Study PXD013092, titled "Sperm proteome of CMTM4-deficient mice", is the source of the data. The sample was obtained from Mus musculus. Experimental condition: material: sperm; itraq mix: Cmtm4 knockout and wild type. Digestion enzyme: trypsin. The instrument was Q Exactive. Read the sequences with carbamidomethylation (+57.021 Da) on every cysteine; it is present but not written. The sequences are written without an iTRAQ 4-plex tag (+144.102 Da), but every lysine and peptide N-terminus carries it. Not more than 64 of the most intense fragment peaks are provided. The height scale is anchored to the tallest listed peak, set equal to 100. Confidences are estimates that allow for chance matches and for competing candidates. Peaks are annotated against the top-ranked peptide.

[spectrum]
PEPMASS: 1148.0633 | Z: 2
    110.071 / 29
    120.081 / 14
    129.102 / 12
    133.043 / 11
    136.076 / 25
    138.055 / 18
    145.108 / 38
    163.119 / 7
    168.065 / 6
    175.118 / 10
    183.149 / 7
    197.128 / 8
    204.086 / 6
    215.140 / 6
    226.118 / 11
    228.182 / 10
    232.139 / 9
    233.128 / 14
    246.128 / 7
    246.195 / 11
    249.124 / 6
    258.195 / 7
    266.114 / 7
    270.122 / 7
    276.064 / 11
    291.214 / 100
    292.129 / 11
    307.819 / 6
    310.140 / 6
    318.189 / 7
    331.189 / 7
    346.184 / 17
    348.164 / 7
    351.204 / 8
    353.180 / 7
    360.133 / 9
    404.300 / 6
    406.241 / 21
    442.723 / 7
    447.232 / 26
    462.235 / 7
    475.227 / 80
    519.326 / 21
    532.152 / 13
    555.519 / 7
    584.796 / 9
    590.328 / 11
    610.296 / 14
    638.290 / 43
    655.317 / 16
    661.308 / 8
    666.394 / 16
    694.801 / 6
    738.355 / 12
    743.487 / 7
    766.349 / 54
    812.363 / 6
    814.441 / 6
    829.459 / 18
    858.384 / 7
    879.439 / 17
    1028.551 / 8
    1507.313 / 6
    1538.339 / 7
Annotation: 120.081 is Imm-F | 133.043 is Imm-C(cam) | 136.076 is Imm-Y | 145.108 is intact tag | 232.139 is b1 | 276.064 is DC internal | 291.214 is y1 | 292.129 is YQ internal | 318.189 is a2 | 346.184 is b2 | 360.133 is CAQ internal | 406.241 is y2 | 447.232 is a3 | 475.227 is b3 | 519.326 is y3 | 610.296 is a4 | 638.290 is b4 | 666.394 is y4 | 738.355 is a5 | 766.349 is b5 | 829.459 is y5 | 879.439 is b6 | 1028.551 is y7
Matches:
1. SNEYQLIDCAQYFLDK: very strong, 99%
Monoisotopic mass: 2294.1133 Da
Explained intensity: 62%
Cleavages seen: 12 of 15
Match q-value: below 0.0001
Protein match: Guanine nucleotide-binding protein G(s) subunit alpha isoforms XLas (Gnas, Q6R0H7)
Measured neutral mass: 2294.112 Da